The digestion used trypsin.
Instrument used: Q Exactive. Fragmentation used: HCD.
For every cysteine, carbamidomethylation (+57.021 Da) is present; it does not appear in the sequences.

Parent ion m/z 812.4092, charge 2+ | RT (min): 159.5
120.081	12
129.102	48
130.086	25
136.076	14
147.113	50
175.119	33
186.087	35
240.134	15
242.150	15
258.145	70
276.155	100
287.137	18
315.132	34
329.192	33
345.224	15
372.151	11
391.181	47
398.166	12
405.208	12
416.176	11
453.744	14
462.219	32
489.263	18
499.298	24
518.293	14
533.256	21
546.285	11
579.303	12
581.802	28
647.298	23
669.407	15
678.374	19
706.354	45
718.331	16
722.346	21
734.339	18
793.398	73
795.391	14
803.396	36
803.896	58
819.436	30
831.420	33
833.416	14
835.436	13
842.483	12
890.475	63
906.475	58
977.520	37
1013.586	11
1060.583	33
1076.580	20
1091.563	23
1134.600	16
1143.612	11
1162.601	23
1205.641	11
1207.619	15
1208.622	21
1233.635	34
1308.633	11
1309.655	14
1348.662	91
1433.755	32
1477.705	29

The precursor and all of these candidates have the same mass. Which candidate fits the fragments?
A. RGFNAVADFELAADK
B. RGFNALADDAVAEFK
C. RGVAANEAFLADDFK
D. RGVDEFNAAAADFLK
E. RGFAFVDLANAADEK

E fits best.

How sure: secure, 99%
Fragment matches:
120.081 → immonium F
129.102 → y1-H2O
130.086 → y1-NH3
147.113 → y1
186.087 → AN internal
258.145 → y2-H2O
276.155 → y2
372.151 → NAAD internal
391.181 → y3
453.744 → b8(2+)
462.219 → y4
489.263 → b9(2+)
533.256 → y5
546.285 → b10(2+)
579.303 → b5
581.802 → b11(2+)
647.298 → y6
678.374 → b6
718.331 → y7
793.398 → b7
803.396 → precursor-H2O(2+)
803.896 → precursor-NH3(2+)
831.420 → y8
906.475 → b8
977.520 → b9
1091.563 → b10
1134.600 → a11
1162.601 → b11
1205.641 → a12
1233.635 → b12
1348.662 → b13
1477.705 → b14